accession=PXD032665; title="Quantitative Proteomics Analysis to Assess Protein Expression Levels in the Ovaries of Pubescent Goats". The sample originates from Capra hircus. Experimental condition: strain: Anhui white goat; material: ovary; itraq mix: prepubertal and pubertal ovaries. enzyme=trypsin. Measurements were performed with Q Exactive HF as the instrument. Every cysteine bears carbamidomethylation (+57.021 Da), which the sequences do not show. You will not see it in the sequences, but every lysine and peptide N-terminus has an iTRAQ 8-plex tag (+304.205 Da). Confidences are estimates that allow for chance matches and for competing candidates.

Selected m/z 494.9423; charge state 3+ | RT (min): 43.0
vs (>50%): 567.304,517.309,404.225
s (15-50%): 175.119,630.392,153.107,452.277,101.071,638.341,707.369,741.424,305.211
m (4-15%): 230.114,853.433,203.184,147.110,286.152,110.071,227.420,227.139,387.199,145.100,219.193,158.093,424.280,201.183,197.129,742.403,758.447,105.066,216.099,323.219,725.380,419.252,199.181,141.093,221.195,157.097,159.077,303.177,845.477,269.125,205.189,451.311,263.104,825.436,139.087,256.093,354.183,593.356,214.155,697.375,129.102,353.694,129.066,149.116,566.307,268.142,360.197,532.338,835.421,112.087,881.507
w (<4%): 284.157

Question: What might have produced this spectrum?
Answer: FN[+0.9840]ASQLITQR
Chance of being right: 99%

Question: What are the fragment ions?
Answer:
- 175.119: y1
- 303.177: y2
- 404.225: y3
- 517.309: y4
- 630.392: y5
- 758.447: y6
- 845.477: y7
- 452.277: b1
- 567.304: b2
- 638.341: b3
- 725.380: b4
- 853.433: b5
- 158.093: y1-NH3
- 286.152: y2-NH3
- 387.199: y3-NH3
- 741.424: y6-NH3
- 707.369: b4-H2O
- 835.421: b5-H2O
- 424.280: a1
- 825.436: a5
- 159.077: internal AS
- 216.099: internal SQ
- 230.114: internal TQ
- 101.071: Q immonium
- 112.087: R-NH3 immonium
- 305.211: tag ion

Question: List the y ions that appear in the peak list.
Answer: y1, y2, y3, y4, y5, y6 and y7.

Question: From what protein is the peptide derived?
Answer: Prohibitin (PHB2, A0A452EYS8), residues 148 to 157 (not unique: other genes encoding it, 2).

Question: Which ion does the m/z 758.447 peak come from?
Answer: Ion: y6. m/z: 758.447. Corresponds to the last 6 residues (QLITQR), charge 1+.